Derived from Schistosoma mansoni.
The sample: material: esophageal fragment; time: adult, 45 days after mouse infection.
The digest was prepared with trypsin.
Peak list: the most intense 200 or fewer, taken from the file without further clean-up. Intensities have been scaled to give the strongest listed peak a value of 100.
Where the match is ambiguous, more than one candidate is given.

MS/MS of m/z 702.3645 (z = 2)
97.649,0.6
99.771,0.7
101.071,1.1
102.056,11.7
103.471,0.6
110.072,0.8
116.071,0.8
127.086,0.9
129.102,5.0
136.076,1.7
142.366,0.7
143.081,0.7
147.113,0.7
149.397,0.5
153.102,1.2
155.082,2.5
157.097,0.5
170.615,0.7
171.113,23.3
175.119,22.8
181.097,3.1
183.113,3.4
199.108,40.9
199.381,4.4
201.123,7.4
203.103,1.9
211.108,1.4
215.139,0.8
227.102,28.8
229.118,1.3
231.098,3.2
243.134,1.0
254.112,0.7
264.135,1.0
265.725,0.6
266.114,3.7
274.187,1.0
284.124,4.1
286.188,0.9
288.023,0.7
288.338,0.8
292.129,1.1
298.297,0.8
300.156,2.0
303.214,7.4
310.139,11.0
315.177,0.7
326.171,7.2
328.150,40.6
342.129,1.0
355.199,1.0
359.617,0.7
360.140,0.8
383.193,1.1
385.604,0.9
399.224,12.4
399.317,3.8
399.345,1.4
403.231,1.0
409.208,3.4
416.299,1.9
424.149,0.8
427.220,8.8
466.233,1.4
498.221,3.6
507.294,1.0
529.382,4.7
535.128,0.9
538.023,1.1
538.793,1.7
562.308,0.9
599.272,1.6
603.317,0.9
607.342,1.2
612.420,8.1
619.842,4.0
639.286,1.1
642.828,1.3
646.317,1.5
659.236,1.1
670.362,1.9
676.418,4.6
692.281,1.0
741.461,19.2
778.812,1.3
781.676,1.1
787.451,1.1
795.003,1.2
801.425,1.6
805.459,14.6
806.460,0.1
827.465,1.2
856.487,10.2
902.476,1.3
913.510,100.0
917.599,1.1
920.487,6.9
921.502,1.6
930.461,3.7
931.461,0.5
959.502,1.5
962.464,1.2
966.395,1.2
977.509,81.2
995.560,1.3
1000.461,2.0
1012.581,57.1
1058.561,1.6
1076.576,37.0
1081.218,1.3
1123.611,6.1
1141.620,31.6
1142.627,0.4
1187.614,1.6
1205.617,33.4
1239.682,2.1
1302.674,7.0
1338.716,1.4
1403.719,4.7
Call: TPEVGDEM[Oxidation]LLKR
Reliability: 0.99
Calculated monoisotopic mass: 1402.7126 Da | Mass error: +1.3 ppm | Explained intensity: 87% | From protein: Uncharacterized protein (A0A3Q0KJH5) | Neutral mass: 1402.714 Da | Specificity: one end was not made by the enzyme
Marked peaks: 175.12 (y1), 303.21 (y2), 416.30 (y3), 529.38 (y4), 676.42 (y5), 805.46 (y6), 403.23 (y6^2), 920.49 (y7), 977.51 (y8), 1076.58 (y9), 538.79 (y9^2), 1205.62 (y10), 603.32 (y10^2), 1302.67 (y11), 199.11 (b2), 328.15 (b3), 427.22 (b4), 599.27 (b6), 286.19 (y2-NH3), 612.42 (y5-CH4SO), 741.46 (y6-CH4SO), 787.45 (y6-H2O), 856.49 (y7-CH4SO), 902.48 (y7-H2O), 913.51 (y8-CH4SO), 959.50 (y8-H2O), 1012.58 (y9-CH4SO), 1058.56 (y9-H2O), 1141.62 (y10-CH4SO), 1187.61 (y10-H2O), 642.83 (y11-H2O^2), 181.10 (b2-H2O), 310.14 (b3-H2O), 409.21 (b4-H2O), 466.23 (b5-H2O), 171.11 (a2), 300.16 (a3), 399.22 (a4), 670.36 (precursor-CH4SO^2), 1403.72 (precursor), 129.10 (int. VG-CO), 157.10 (int. VG), 201.12 (int. EV-CO), 211.11 (int. EV-H2O), 227.10 (int. PE), 229.12 (int. EV), 326.17 (int. PEV), 383.19 (int. PEVG), 498.22 (int. PEVGD), 102.06 (imm E), 806.46 (y6+i), 1142.63 (y10-CH4SO+i)